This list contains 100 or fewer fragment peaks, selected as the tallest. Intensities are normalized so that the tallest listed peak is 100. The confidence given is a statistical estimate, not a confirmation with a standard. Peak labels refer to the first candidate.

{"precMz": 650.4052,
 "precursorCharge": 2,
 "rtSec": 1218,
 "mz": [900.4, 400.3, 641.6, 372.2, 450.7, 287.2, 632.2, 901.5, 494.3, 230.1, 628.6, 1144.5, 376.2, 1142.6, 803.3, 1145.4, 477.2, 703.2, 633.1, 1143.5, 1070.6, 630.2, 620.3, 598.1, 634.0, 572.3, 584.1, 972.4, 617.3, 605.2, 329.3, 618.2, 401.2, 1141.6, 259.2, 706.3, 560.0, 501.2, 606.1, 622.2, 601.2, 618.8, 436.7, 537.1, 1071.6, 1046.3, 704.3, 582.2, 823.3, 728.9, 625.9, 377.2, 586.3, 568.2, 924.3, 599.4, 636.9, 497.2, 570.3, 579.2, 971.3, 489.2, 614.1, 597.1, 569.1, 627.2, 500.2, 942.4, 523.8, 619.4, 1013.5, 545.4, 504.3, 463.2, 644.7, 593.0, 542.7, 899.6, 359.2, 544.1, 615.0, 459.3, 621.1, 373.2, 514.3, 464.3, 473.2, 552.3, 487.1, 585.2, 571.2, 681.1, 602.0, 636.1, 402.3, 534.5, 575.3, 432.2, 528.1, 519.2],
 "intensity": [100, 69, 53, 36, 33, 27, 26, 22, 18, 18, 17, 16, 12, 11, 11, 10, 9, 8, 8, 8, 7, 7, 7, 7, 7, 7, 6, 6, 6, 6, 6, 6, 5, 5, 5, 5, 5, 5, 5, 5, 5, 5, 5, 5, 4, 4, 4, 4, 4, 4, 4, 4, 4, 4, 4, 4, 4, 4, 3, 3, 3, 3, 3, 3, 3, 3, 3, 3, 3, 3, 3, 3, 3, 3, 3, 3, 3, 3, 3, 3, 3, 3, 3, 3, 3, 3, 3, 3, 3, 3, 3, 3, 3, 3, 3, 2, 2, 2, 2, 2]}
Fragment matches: {"y1 +K(+229.16)": 376.2, "y2 +T": 477.2, "y3 +Q": 605.2, "y4 +T": 706.3, "y5 +P": 803.3, "y6 +P": 900.4, "y6^2": 450.7, "y7 +L": 1013.5, "b1 +(+229.16)-G": 287.2, "b2 +L": 400.3, "b3 +P": 497.2, "b6 +PTQ": 823.3, "a1": 259.2, "a2": 372.2, "precursor-H2O^2": 641.6, "y1+i": 377.2, "b2+i": 401.2, "y6+i": 901.5}
Interpretation: (+229.16)-GLPPTQTK(+229.16), 0.99
Intensity explained: 50%
Backbone bonds with an ion: 7 of 7
Species: Homo sapiens
Neutral mass: 1298.796 Da
Order not shown by the fragments: none

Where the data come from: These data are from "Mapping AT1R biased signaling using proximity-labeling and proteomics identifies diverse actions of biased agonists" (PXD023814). organism=Homo sapiens. Sample conditions: material: cells (streptavidin-enriched proximity-labeled proteins); genotype: doxycycline-inducible AT1R-APEX overexpression; extract: biotin-streptavidin enrichment; method: TMT multiplexed labeling, Orbitrap. Cleavage enzyme: trypsin. Frag. method: CID. The fragment scans are low resolution (about ±0.5 m/z).